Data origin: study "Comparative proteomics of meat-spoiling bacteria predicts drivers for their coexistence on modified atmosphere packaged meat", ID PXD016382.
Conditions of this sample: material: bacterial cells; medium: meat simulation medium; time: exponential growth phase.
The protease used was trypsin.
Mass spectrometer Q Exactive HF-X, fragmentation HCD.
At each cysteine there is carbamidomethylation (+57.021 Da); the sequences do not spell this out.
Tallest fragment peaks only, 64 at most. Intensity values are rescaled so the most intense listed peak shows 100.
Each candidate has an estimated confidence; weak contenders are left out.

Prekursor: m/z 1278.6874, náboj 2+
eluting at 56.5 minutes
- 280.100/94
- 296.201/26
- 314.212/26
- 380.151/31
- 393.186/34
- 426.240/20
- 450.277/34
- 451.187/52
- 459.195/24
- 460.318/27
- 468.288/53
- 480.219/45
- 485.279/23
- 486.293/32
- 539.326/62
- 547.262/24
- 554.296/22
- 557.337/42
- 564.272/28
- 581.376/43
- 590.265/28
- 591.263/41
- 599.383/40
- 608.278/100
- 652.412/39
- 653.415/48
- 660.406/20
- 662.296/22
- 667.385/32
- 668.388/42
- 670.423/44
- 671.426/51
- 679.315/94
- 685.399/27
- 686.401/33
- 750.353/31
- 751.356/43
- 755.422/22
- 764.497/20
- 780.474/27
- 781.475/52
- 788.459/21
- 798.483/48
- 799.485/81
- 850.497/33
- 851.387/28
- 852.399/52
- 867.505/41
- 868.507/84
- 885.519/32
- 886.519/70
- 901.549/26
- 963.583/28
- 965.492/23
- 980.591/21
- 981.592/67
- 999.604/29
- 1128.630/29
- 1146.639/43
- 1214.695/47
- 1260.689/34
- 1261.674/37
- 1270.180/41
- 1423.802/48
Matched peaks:
380.15,b3
451.19,b4
460.32,y4
564.27,b5
660.41,y6
788.46,y7
901.55,y8
1270.18,precursor-NH3 2+
1423.80,y14
Sequence: SEYALQAEQLGTGHAVLQAESLLK, probability 90%
Modified residues: none; Formula: C112H182N30O38; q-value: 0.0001; Neutral mass: 2555.360 Da; Order not shown by the fragments: S1-Y3, Q6-L10, G11-V16, A19-E20, S21-K24